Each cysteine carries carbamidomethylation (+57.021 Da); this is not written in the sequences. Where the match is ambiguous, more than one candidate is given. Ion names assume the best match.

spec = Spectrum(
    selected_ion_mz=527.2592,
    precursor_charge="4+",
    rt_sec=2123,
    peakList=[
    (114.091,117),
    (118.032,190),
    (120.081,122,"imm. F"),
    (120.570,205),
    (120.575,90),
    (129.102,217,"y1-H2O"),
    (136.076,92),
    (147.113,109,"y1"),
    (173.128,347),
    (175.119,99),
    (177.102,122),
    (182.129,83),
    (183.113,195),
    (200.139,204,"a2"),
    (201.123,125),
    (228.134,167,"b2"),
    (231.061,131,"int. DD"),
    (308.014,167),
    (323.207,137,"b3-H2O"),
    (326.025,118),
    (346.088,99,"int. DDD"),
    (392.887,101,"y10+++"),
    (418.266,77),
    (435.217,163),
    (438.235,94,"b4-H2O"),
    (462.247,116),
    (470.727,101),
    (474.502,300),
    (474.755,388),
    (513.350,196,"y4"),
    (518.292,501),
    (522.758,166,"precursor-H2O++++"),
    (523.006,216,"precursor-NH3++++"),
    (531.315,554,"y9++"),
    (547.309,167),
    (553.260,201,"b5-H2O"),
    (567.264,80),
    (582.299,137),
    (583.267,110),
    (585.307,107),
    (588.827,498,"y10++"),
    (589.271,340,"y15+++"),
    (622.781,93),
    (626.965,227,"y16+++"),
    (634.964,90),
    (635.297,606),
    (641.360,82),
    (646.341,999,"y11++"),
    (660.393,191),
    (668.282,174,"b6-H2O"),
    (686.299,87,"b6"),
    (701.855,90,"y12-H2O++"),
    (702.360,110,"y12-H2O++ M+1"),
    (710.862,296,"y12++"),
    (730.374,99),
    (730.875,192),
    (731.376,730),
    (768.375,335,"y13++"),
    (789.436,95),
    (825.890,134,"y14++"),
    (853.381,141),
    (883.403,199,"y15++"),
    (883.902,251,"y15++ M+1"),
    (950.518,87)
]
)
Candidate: QVLDDDEDDGFRSTPLRK, 99%
Chemical formula: C88H140N26O34
Precursor error: +2.5 ppm
Matched intensity: 49%
Taxon: Caenorhabditis elegans
Precursor neutral mass: 2105.008 Da

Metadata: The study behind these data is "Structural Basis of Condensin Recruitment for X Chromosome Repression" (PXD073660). Source organism: Caenorhabditis elegans. The sample was digested using trypsin. The spectra were recorded on Orbitrap Ascend.